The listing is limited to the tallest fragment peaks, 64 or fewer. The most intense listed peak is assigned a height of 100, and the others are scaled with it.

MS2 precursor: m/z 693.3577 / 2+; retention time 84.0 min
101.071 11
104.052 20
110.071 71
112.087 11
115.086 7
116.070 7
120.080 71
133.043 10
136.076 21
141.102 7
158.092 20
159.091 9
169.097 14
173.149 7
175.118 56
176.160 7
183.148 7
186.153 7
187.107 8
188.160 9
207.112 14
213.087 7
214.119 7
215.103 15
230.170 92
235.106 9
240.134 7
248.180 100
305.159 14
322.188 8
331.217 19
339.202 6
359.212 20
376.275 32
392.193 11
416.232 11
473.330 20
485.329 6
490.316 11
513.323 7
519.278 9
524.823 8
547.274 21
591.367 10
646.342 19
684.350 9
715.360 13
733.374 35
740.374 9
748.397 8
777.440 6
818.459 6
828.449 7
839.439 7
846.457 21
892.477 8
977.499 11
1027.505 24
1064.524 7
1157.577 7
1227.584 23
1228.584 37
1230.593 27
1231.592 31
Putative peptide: (+229.16)-EGMVSIMSFR, probability 0.99
Modifications: a TMT 6/10/11-plex tag on the N-terminus; Chemical formula: C57[13C]4H101N14[15N]O17S2; Share of listed intensity explained: 48%; Backbone bonds with an ion: 9 of 9; Source protein: Complement component 5 (C5, A0A0F6QMJ3); Species: Bos taurus; Observed mass: 1384.701 Da; Residues whose order the peaks leave open: none
Peaks accounted for: intact tag = 230.170, F immonium = 120.080, y1 = 175.118, b5 = 733.374, y9 = 1027.505, b3 = 547.274, b6 = 846.457, M immonium = 104.052, y1-NH3 = 158.092, b1 = 359.212, a1 = 331.217, b4 = 646.342, y2-NH3 = 305.159, b5-H2O = 715.360, b2 = 416.232, y3-NH3 = 392.193, R-NH3 immonium = 112.087, b7 = 977.499, a3 = 519.278, y6 = 740.374, parent-H2O^2 = 684.350, y2 = 322.188, y7 = 839.439, b8 = 1064.524, b6-H2O = 828.449, a6 = 818.459

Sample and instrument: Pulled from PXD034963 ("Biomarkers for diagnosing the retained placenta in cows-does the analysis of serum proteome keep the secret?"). The sample derives from Bos taurus. The study asked whether the serum proteome of dairy cows reveals biomarkers of retained placenta. Serum collected 12-24 h after calving from 9 cows with retained placenta and 6 with physiologic puerperium was compared by TMT-labelled LC-MS/MS, with each run holding five samples plus a pooled internal standard. Sample conditions: material: serum; time: 12-24 h after calving; mixed groups: retained placenta and physiologic puerperium samples plus pooled internal standard. Digestion enzyme: trypsin. The measurements were made on Q Exactive.